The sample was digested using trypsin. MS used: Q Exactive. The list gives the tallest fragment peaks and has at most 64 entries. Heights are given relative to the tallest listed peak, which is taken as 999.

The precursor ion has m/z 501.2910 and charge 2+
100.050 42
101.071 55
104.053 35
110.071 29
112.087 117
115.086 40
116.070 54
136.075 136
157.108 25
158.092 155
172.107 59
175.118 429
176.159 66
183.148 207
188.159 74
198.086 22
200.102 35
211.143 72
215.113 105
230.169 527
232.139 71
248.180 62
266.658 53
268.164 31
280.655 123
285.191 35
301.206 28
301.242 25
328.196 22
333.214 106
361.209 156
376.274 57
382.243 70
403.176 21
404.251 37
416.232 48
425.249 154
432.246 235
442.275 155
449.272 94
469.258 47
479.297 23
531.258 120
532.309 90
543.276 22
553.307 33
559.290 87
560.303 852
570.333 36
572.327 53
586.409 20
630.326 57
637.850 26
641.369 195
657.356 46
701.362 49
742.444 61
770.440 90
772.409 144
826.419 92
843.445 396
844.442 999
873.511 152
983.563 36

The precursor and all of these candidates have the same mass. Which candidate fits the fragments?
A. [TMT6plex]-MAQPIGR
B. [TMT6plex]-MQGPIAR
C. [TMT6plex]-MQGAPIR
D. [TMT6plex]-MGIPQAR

Answer: A

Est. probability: 99%
Matched peaks: {"175.118": "y(1)", "232.139": "y(2)", "442.275": "y(4)", "570.333": "y(5)", "641.369": "y(6)", "361.209": "b(1)", "432.246": "b(2)", "560.303": "b(3)", "657.356": "b(4)", "770.440": "b(5)", "157.108": "y(1)-H2O", "158.092": "y(1)-NH3", "215.113": "y(2)-NH3", "328.196": "y(3)-NH3", "425.249": "y(4)-NH3", "553.307": "y(5)-NH3", "543.276": "b(3)-NH3", "333.214": "a(1)", "404.251": "a(2)", "532.309": "a(3)", "742.444": "a(5)", "268.164": "int(PIG)", "101.071": "immonium Q", "104.053": "immonium M", "112.087": "immonium R-NH3", "230.169": "whole tag"}